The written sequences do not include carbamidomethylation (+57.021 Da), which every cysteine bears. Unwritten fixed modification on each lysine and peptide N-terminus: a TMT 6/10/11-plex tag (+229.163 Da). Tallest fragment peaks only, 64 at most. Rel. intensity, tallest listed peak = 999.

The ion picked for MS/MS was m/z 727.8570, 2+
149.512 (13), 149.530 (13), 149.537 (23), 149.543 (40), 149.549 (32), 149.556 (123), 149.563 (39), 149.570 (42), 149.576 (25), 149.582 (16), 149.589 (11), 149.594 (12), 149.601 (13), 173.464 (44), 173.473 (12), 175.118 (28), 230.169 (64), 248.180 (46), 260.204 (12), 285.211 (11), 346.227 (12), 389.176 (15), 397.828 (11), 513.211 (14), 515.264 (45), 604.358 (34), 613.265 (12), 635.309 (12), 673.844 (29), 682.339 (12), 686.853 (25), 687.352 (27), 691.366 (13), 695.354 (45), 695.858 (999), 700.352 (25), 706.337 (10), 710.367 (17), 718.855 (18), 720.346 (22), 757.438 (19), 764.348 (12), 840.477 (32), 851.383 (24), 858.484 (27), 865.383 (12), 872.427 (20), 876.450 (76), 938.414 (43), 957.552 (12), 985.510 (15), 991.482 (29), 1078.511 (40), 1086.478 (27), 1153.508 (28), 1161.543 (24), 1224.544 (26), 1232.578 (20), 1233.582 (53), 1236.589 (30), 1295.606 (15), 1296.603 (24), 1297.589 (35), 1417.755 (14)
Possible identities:
1. M[Oxidation]SDANTAISGSR - 0.90
Precursor error: -2.7 ppm; Backbone bonds with an ion: 6 of 11; Source protein: F-box domain-containing protein (CTHT_0069810, G0SHF2); Protein positions: 299-310; Measured neutral mass: 1453.699 Da; Stretches of unproven order: A4-N5, A7-S11
Marked peaks:
149.512 13 ?
149.530 13 ?
149.537 23 ?
149.543 40 ?
149.549 32 ?
149.556 123 ?
149.563 39 ?
149.570 42 ?
149.576 25 ?
149.582 16 ?
149.589 11 ?
149.594 12 ?
149.601 13 ?
173.464 44 ?
173.473 12 ?
175.118 28 y1
230.169 64 tag ion
248.180 46 ?
260.204 12 ?
285.211 11 ?
346.227 12 ?
389.176 15 y4-NH3
397.828 11 ?
513.211 14 ?
515.264 45 b3-CH4SO
604.358 34 ?
613.265 12 ?
635.309 12 ?
673.844 29 ?
682.339 12 ?
686.853 25 ?
687.352 27 ?
691.366 13 y7
695.354 45 ?
695.858 999 precursor-CH4SO²⁺
700.352 25 ?
706.337 10 ?
710.367 17 ?
718.855 18 precursor-H2O²⁺
720.346 22 ?
757.438 19 ?
764.348 12 b5
840.477 32 ?
851.383 24 ?
858.484 27 ?
865.383 12 b6
872.427 20 b7-CH4SO
876.450 76 y9
938.414 43 ?
957.552 12 ?
985.510 15 b8-CH4SO
991.482 29 y10
1078.511 40 y11
1086.478 27 ?
1153.508 28 ?
1161.543 24 ?
1224.544 26 ?
1232.578 20 ?
1233.582 53 ?
1236.589 30 ?
1295.606 15 ?
1296.603 24 ?
1297.589 35 ?
1417.755 14 ?

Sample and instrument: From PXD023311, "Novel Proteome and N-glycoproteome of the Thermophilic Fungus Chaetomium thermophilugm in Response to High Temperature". The sample analysed here came from Thermochaetoides thermophila. The sample: strain: CGMCC 3.17990; material: mycelium; medium: CCM medium; time: 3 days growth; temperature: 30, 50 and 55 °C mixed in one TMT set; fraction: 11. Protease: trypsin. Note that the data were acquired on Q Exactive Plus with HCD fragmentation.